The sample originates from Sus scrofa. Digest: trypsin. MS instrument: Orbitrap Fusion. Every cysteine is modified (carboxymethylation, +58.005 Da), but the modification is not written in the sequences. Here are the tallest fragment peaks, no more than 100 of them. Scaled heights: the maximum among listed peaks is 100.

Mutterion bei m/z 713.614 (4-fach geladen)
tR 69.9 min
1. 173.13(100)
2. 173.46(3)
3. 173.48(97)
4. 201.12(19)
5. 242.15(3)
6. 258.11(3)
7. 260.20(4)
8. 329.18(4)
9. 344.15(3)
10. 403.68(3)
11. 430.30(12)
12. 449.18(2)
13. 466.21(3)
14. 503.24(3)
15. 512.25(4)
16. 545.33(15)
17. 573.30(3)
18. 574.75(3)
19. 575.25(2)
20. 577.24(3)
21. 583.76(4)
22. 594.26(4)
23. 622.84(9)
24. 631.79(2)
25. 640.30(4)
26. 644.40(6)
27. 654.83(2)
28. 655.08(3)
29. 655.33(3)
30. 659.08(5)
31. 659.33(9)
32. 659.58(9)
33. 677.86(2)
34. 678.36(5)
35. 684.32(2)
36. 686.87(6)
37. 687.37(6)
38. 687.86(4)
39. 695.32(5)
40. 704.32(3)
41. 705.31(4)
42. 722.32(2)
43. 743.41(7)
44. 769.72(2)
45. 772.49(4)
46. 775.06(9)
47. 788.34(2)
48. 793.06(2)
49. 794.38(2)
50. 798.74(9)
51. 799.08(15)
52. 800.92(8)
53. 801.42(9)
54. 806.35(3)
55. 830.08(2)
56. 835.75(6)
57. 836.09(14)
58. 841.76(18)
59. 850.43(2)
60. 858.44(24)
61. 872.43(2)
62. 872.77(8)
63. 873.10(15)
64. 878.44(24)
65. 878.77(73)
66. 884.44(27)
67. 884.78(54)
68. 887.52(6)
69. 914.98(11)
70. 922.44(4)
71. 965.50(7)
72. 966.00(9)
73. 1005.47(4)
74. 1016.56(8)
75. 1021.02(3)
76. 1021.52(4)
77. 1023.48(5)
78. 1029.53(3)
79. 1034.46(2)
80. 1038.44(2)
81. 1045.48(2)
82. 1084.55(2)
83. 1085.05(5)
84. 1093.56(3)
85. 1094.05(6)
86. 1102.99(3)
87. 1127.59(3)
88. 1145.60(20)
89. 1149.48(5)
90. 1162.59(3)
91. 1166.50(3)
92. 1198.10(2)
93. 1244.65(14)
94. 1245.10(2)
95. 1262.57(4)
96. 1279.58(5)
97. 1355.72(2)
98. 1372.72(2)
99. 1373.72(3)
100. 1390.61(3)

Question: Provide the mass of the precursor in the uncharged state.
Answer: It is 2850.427 Da, since (m/z − 1.00728) × 4 gives that value.

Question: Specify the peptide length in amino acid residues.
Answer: It contains 25 residues.

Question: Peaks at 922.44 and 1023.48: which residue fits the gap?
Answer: A residue mass of 101.05, that of threonine (T), matches the observed gap of 101.04.

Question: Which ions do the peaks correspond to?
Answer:
- y2 +IK, 260.20
- y4 +GL, 430.30
- y5 +N[+0.9840], 545.33
- y6 +V, 644.40
- y7 +K, 772.49
- y8 +D, 887.52
- y9 +E, 1016.56
- y10 +E, 1145.60
- y10^2, 573.30
- y11^2 +V, 622.84
- y12 +Q, 1372.72
- y12^2, 686.87
- y13^2 +L, 743.41
- y14^2 +D, 800.92
- y15^2 +D, 858.44
- y16^2 +L, 914.98
- y17^2 +T, 965.50
- y18^2 +Q, 1029.53
- y19^2 +Q, 1093.56
- y20^3 +H, 775.06
- y21^3 +A, 798.74
- y22^3 +E, 841.76
- y23^3 +Q, 884.44
- b2 +SL, 201.12
- b3 +Q, 329.18
- b7, 794.38
- b8 +Q, 922.44
- b9 +T, 1023.48
- b9^2, 512.25
- y10-H2O, 1127.59
- y12-NH3, 1355.72
- y12-H2O^2, 677.86
- y12-NH3^2, 678.36
- y18-NH3^2, 1021.02
- y19-H2O^2, 1084.55
- y19-NH3^2, 1085.05
- b9-H2O, 1005.47
- b9-H2O^2, 503.24
- a2, 173.13
- int LQ, 242.15
- int QE, 258.11
- int LDD, 344.15
- int QEAH, 466.21
- y12^2 M+1, 687.37
- y21^3 M+1, 799.08
- y14^2 M+1, 801.42
- y23^3 M+1, 884.78
- y17^2 M+1, 966.00
- y18-NH3^2 M+1, 1021.52
- y19^2 M+1, 1094.05
- y12 M+1, 1373.72

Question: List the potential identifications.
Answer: SLQEAHQQTLDDLQVEEDKVN[+0.9840]GLIK, probability 99%